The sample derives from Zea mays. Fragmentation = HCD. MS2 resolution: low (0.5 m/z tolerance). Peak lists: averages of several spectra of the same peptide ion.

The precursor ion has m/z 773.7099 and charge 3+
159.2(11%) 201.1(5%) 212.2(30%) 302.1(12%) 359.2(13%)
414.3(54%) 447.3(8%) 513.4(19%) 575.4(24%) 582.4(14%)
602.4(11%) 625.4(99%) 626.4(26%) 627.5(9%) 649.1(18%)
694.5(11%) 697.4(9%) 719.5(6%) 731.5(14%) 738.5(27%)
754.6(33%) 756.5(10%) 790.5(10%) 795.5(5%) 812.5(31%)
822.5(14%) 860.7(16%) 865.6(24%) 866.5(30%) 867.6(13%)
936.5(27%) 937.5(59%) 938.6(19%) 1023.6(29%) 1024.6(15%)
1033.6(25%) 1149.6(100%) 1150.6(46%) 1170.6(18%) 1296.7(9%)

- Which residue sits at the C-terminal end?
  Arginine (R)

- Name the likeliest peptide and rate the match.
  - YHIVSPDPNFPDAQLPESHR [99%]

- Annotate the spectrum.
  y10 (1149.6) | y5 (625.4) | y8 (937.5) | b3 (414.3) | y10 isotope (1150.6) | y13++ (754.6) | y7 (866.5) | b9 (1023.6) | y6 (738.5) | y5 isotope (626.4) | y10++ (575.4) | b4 (513.4) | y8 isotope (938.6) | y11++ (649.1) | b10 (1170.6) | y15++ (860.7) | b9 isotope (1024.6) | b5-H2O (582.4) | y7 isotope (867.6) | y11 (1296.7) | b6 (697.4) | b7-NH3 (795.5)